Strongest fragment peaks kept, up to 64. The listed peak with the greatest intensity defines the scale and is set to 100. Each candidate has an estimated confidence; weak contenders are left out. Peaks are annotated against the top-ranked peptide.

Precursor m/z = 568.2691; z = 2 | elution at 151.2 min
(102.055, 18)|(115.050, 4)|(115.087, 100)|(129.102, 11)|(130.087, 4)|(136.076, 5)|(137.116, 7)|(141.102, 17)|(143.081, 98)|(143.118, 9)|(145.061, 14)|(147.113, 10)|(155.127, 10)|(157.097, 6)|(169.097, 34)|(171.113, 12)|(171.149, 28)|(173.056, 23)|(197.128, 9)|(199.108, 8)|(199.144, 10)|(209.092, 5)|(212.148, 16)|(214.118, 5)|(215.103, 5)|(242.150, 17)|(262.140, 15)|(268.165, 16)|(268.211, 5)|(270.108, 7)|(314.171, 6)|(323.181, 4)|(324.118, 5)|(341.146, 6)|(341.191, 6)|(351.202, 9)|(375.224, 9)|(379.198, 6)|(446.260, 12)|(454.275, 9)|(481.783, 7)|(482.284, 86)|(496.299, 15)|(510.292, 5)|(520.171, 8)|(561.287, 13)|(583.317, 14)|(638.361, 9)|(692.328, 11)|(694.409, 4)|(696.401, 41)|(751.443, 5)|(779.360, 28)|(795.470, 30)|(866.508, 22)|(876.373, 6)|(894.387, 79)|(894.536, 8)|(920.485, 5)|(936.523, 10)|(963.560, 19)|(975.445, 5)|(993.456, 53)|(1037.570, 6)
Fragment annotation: 147.113 y1 +K | 262.140 y2 +D | 375.224 y3 +L | 446.260 y4 +A | 561.287 y5 +D | 692.328 y6 +M | 779.360 y7 +S | 894.387 y8 +D | 993.456 y9 +V | 143.081 b1 +[Carbamyl]-V | 242.150 b2 +V | 129.102 y1-H2O | 130.087 y1-NH3 | 876.373 y8-H2O | 975.445 y9-H2O | 115.087 a1 | 215.103 internal-VD
Matches:
#1 [Carbamyl]-VVDSMDALDK, probability 99%
Molecular formula: C46H78N12O19S | Calculated mass: 1134.5227 Da | Precursor mass error: +0.8 ppm | Protein match: Large ribosomal subunit protein uL29m (MRPL47, Q9HD33) | Organism: Homo sapiens | Neutral mass: 1134.524 Da

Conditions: The sample originates from Homo sapiens. The sample: material: cells; strain: 143B.TK- and its rho0 derivative (mixed); method: SILAC labelling, Q Exactive; silac mix: rho0 cells versus parental 143B.TK- cells. The protein sample was treated with trypsin for digestion. Fragmentation | HCD.